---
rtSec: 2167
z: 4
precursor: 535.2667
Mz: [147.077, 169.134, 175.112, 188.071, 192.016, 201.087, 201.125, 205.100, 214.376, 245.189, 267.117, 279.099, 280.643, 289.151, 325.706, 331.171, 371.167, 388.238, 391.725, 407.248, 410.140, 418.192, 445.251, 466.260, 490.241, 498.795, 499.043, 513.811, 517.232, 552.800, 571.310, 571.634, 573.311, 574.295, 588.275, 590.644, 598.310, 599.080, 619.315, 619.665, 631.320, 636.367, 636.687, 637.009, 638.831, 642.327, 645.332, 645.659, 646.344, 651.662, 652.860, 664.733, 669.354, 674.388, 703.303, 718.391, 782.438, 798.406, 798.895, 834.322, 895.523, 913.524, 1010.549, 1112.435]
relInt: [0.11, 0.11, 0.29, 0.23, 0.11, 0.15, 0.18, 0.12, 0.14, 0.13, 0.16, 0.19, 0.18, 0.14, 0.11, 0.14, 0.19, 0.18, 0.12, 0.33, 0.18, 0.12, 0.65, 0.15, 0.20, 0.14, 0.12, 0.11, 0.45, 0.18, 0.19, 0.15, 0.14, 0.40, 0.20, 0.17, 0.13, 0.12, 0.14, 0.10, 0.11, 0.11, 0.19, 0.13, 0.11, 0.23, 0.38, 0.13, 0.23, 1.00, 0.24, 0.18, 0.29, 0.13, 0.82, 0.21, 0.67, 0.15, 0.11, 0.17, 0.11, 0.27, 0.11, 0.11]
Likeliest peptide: STRGDADMYDLPKKEDALL
Match confidence: high, 90%
Monoisotopic mass: 2137.0361 Da; Mass error: +0.7 ppm; Matched intensity: 20%; Backbone bonds with an ion: 7 of 18; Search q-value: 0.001; Measured neutral mass: 2137.038 Da
Labelled peaks:
m/z 245.189: y2
m/z 513.811: y9++
m/z 517.232: b5
m/z 588.275: b6
m/z 652.860: y11++
m/z 703.303: b7
m/z 718.391: y12++
m/z 895.523: y8-H2O
m/z 913.524: y8
m/z 1112.435: b10

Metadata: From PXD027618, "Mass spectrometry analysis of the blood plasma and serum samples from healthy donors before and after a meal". Taxon: Homo sapiens. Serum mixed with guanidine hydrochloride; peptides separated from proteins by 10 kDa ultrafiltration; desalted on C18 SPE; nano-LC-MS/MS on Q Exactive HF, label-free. Experimental condition: material: blood serum; clinical group: healthy; extract: endogenous peptides (below 10 kDa ultrafiltrate, C18 desalted). Enzyme field: none; sample not digested. The spectra were recorded on Q Exactive HF.